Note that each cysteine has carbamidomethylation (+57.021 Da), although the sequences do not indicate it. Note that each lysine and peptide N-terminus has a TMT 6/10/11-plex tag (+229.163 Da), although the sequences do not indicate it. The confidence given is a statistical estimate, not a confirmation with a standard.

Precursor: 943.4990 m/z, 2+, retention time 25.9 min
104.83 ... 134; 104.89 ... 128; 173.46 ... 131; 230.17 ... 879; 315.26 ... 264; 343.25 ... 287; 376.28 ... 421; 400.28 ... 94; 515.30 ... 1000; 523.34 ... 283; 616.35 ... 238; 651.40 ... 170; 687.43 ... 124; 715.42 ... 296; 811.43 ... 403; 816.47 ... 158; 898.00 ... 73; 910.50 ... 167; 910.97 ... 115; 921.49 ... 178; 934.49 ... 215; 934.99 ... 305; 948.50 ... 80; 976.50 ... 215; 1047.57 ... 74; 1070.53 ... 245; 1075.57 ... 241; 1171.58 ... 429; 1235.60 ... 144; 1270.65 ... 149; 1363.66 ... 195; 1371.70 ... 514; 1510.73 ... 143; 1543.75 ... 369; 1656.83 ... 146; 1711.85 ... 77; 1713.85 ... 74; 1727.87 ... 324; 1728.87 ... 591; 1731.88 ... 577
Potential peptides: {"IGDTVTCVCQFK": "99%"}
Modifications: only the fixed ones; Chemical formula: C76[13C]8H138N18[15N]2O24S2; Calculated mass: 1884.9843 Da; Precursor mass error: -0.5 ppm; Matched intensity: 76%; Protein: Tomoregulin-2 (TMEFF2, Q9UIK5); Organism: Homo sapiens; Order not shown by the fragments: none
Peak assignments:
376.28 y1
523.34 y2
651.40 y3
811.43 y4
910.50 y5
1070.53 y6
1171.58 y7
1270.65 y8
1371.70 y9
1543.75 y11
343.25 b1
400.28 b2
515.30 b3
616.35 b4
715.42 b5
816.47 b6
976.50 b7
1075.57 b8
1235.60 b9
1363.66 b10
1510.73 b11
315.26 a1
687.43 a5
948.50 a7
1047.57 a8
934.49 parent-H2O++
934.99 parent-NH3++
230.17 cleaved tag

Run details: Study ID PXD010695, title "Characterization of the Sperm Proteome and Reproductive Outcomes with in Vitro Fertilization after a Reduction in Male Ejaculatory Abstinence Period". Sample from Homo sapiens. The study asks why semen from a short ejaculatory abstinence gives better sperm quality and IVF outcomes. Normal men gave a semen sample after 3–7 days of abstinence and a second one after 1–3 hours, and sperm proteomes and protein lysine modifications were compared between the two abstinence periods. The sample: material: sperm from semen; clinical group: normal. Peptides were produced with trypsin as the protease. Fragmentation: HCD; instrument: Orbitrap Fusion.